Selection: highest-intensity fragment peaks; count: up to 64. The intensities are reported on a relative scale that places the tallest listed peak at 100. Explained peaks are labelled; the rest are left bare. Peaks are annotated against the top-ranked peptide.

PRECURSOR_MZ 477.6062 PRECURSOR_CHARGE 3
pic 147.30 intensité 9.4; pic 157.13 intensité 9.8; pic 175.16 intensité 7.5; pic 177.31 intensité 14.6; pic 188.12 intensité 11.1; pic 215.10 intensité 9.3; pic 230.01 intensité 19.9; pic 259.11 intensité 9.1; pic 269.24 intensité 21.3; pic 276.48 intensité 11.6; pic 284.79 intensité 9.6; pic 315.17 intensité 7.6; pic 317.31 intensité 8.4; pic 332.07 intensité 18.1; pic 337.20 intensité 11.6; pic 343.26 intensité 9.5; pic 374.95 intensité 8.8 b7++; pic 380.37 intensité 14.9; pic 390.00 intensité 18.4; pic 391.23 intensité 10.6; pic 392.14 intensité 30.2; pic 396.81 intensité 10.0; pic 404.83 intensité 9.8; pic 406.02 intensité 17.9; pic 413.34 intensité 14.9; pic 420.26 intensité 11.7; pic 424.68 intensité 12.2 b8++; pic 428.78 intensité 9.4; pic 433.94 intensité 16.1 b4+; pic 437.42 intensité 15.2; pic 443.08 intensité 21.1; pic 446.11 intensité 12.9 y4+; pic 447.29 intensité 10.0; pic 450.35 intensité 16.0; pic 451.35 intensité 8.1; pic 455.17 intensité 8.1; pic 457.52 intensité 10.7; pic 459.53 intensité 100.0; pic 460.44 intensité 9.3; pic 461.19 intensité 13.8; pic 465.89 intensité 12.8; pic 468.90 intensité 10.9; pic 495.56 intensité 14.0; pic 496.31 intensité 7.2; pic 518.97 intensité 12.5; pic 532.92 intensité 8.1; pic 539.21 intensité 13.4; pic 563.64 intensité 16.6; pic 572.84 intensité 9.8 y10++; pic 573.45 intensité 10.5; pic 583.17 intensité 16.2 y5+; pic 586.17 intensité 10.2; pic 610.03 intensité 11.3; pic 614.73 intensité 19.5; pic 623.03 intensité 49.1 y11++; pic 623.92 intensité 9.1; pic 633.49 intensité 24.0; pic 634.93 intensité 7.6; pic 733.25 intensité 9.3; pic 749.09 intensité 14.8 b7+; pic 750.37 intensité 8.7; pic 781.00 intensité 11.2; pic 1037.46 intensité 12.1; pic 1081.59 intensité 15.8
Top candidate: GKTFTDVVHSLVK (confidence 98%)
Molecular formula: C65H107N17O19
Calculated mass: 1429.7929 Da
Share of listed intensity explained: 15%
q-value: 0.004
Precursor neutral mass: 1429.797 Da

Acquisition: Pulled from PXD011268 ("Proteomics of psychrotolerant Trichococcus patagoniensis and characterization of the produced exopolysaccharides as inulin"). The specimen is from Trichococcus patagoniensis. Experimental condition: strain: DSM 18806T; material: cells; treatment: growth at 30 °C; extract: French press lysate, in-gel tryptic digest; fraction: gel slice b. The digest was prepared with trypsin. These are CID spectra acquired on LTQ Orbitrap. The fragment scans are low resolution (about ±0.5 m/z).